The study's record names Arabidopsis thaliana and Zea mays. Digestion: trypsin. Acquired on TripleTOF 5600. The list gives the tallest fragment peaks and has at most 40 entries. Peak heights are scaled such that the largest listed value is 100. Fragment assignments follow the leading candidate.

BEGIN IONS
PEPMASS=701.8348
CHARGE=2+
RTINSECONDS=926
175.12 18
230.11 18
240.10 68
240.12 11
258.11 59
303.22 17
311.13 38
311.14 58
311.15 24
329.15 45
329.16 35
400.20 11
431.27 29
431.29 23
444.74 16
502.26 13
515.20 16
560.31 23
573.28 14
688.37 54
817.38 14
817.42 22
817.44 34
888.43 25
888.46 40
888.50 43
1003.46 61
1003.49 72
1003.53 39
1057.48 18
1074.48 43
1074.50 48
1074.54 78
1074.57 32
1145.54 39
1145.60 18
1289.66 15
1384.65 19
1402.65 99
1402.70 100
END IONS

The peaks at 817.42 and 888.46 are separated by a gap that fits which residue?
The match is alanine (A): gap 71.04, residue mass 71.04.

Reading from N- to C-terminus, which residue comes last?
Arginine, symbol R.

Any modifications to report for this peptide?
Yes, list acetylation on the N-terminus.

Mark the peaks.
175.12: y1
230.11: a3
240.10: b3-H2O
258.11: b3
303.22: y2
311.14: b4-H2O
329.15: b4
400.20: b5
431.27: y3
444.74: y7^2+
502.26: y8^2+
515.20: b6
560.31: y4
573.28: y10^2+
688.37: y5
817.42: y6
888.46: y7
1003.49: y8
1057.48: y9-NH3
1074.50: y9
1145.54: y10
1402.65: precursor

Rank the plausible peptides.
[+42.0106]-AGSAADAEQEQKR
Confidence in the match: 99%
Close rivals: none close

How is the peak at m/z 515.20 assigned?
The peak at m/z 515.20 is b6: the first 6 residues (AGSAAD), charge 1+.

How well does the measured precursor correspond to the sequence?
Theoretical m/z = 701.8315, thus error = +4.7 ppm.